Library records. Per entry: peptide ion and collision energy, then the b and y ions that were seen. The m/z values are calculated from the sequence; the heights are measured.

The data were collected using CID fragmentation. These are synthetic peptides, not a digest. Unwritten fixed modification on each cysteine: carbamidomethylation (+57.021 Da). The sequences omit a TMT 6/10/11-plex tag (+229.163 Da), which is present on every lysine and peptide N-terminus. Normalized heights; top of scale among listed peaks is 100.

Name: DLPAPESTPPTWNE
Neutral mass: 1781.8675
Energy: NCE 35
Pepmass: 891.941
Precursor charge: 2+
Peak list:
345.197 = 22 = b1
448.183 = 3 = y3
458.281 = 14 = b2
555.334 = 1 = b3
626.371 = 27 = b4
646.283 = 3 = y5
723.424 = 4 = b5
743.336 = 92 = y6
844.384 = 10 = y7
852.466 = 16 = b6
931.416 = 7 = y8
939.498 = 7 = b7
1040.546 = 100 = b8
1060.458 = 1 = y9
1137.599 = 4 = b9
1157.511 = 23 = y10
1228.548 = 2 = y11
1234.652 = 1 = b10
1325.601 = 9 = y12
1335.699 = 3 = b11
1438.685 = 9 = y13
1521.779 = 4 = b12

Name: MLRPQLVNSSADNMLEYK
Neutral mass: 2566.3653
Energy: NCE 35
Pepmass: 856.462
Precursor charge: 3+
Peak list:
361.211 = 4 = b1
376.276 = 22 = y1
428.257 = 2 = b5++
474.295 = 4 = b2
484.799 = 4 = b6++
534.333 = 4 = b7++
539.339 = 40 = y2
571.292 = 2 = y7++
591.355 = 10 = b8++
630.396 = 8 = b3
634.871 = 8 = b9++
650.326 = 10 = y9++
668.382 = 36 = y3
678.387 = 12 = b10++
713.906 = 14 = b11++
727.449 = 4 = b4
750.864 = 4 = y11++
771.419 = 100 = b12++
781.466 = 40 = y4
800.398 = 4 = y12++
828.440 = 92 = b13++
893.961 = 52 = b14++
912.506 = 14 = y5
950.503 = 28 = b15++
968.591 = 4 = b6
969.496 = 4 = y15++
1015.024 = 38 = b16++
1026.549 = 30 = y6
1047.546 = 4 = y16++
1067.660 = 6 = b7
1096.556 = 10 = b17++
1104.088 = 6 = y17++
1141.576 = 10 = y7
1181.703 = 4 = b8
1212.613 = 4 = y8
1299.645 = 4 = y9
1355.767 = 2 = b10
1386.677 = 2 = y10
1426.804 = 2 = b11
1541.831 = 2 = b12

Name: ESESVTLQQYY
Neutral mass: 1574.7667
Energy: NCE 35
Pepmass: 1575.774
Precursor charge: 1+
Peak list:
575.287 = 17 = b3
662.319 = 23 = b4
761.388 = 39 = b5
862.436 = 45 = b6
975.520 = 46 = b7
1103.578 = 78 = b8
1217.568 = 1 = y10
1231.637 = 100 = b9
1394.700 = 99 = b10